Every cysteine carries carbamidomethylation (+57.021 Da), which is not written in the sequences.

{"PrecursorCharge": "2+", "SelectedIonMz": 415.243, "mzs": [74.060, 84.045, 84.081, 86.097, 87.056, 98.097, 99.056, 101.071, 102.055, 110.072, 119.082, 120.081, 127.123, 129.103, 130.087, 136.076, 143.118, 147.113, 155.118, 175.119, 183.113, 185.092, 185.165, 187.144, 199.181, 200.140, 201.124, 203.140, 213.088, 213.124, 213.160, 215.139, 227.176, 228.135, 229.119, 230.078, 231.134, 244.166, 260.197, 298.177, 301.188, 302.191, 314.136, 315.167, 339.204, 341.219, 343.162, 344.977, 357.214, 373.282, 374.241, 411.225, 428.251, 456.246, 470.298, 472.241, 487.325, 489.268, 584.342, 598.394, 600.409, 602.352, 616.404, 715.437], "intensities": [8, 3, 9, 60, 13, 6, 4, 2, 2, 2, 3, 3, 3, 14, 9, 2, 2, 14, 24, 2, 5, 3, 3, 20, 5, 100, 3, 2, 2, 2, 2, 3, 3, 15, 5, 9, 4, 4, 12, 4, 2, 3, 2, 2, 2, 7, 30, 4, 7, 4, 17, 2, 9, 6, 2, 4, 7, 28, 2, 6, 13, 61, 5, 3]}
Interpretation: NLN[+0.9840]LNIK (98%)
Chemical formula: C36H64N10O12
Cleavages seen: 6 of 6
Order not fixed by the main ion series: none
Ion assignments:
m/z 84.081: imm. K-17
m/z 86.097: imm. L/I
m/z 87.056: a1
m/z 129.103: y1-18
m/z 130.087: y1-17
m/z 147.113: y1
m/z 200.140: a2
m/z 201.124: internal LN[+0.9840]-28
m/z 228.135: b2
m/z 229.119: internal LN[+0.9840]
m/z 244.166: y4^2+
m/z 260.197: y2
m/z 315.167: a3
m/z 341.219: internal LNI
m/z 343.162: b3
m/z 357.214: y3-17
m/z 374.241: y3
m/z 428.251: a4
m/z 456.246: b4
m/z 470.298: y4-17
m/z 487.325: y4
m/z 602.352: y5
m/z 715.437: y6

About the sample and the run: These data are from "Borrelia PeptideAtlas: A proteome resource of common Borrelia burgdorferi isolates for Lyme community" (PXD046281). Organism(s): Borreliella burgdorferi. The sample: run type: fraction series; strain: B31-5A4; extract: total proteome, high pH reversed-phase fractionation; fraction: fraction 11.